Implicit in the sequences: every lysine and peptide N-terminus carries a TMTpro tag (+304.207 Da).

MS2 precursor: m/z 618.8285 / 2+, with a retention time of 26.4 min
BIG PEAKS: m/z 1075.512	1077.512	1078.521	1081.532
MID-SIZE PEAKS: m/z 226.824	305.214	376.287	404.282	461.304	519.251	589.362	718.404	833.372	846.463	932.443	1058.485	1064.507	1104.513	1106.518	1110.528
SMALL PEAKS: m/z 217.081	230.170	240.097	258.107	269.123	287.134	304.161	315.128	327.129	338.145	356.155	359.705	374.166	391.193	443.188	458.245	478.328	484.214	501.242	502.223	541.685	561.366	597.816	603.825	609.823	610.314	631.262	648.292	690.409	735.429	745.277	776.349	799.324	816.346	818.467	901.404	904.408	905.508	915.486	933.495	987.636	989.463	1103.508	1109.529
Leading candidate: VGQEQSER
Chance of being right: 99%
Modifications: only the fixed ones
Intensity explained: 32%
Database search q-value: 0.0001
Organism: Bdellovibrio bacteriovorus
Labelled peaks: y2-NH3 at 287.13, y2 at 304.16, intact tag at 305.21, int(GQE) at 315.13, y3-NH3 at 374.17, a1 at 376.29, y3 at 391.19, b1 at 404.28, int(GQEQ) at 443.19, b2 at 461.30, y4-H2O at 501.24, y4-NH3 at 502.22, y4 at 519.25, a3 at 561.37, b3 at 589.36, precursor-H2O++ at 609.82, precursor-NH3++ at 610.31, y5-NH3 at 631.26, y5 at 648.29, a4 at 690.41, b4 at 718.40, y6 at 776.35, y7-NH3 at 816.35, a5 at 818.47, y7 at 833.37, b5 at 846.46, b6-H2O at 915.49, b6 at 933.50

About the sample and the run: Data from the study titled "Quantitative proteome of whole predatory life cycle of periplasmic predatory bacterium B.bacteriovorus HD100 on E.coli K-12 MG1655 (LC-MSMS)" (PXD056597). The biological source of the sample is Bdellovibrio bacteriovorus HD100. Sample details: strain: HD100 and K-12 MG1655; material: cell pellet; genotype: wild type; medium: Ca/HEPES buffer. Digest: trypsin. Which instrument? Orbitrap Fusion Lumos.